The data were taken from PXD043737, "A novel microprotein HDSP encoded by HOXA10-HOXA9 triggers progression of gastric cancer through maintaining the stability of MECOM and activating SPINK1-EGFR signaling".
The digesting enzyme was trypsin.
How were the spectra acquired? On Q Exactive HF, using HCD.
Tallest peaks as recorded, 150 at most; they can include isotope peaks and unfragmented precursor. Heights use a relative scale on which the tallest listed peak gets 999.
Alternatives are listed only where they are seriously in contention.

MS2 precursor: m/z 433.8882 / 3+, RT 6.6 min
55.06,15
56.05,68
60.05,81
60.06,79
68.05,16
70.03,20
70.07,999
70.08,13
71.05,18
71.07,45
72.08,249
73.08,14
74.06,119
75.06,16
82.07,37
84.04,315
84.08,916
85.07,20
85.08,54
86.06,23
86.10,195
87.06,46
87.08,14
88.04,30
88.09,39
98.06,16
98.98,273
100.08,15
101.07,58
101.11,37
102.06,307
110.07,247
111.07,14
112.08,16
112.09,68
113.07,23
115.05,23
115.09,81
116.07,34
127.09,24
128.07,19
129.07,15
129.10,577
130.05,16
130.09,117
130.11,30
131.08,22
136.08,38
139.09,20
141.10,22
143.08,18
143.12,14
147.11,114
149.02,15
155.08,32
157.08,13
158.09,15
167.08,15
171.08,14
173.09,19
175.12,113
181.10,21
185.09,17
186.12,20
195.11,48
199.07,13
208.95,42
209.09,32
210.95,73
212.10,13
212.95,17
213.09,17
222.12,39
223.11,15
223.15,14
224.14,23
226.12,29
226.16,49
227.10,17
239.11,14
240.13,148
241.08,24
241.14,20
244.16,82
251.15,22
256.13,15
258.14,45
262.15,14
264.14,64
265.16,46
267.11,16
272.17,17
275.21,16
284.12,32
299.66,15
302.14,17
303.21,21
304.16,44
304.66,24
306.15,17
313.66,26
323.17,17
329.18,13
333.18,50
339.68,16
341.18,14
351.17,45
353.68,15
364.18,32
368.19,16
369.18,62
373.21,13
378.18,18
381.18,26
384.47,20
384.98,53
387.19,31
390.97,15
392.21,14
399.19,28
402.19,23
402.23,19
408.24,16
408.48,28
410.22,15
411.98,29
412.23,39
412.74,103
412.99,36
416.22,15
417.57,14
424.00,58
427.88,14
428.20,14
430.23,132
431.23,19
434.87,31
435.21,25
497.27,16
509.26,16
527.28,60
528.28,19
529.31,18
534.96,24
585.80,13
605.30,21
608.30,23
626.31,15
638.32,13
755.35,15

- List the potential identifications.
  EKEKEEPPGEK
Certainty: secure, 99%
Other contenders: -

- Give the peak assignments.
  70.07,imm P
71.07,imm P isotope
74.06,y1²⁺
84.04,imm E-H2O
84.08,imm K-NH3
85.08,imm K-NH3 isotope
101.11,imm K
102.06,a1
129.10,y1-H2O
130.09,y1-NH3
130.11,y1-H2O isotope
147.11,y1
185.09,b3-H2O²⁺
240.13,b2-H2O
241.14,b2-H2O isotope
258.14,b2
264.14,y5²⁺
284.12,internal-PGE
313.66,b5-H2O²⁺
333.18,y3
369.18,b3-H2O
378.18,b6-H2O²⁺
381.18,internal-EPPG
427.88,prec-H2O³⁺
430.23,y4
431.23,y4 isotope
497.27,b4-H2O
527.28,y5
585.80,y10²⁺
626.31,b5-H2O
638.32,y6-H2O
755.35,b6-H2O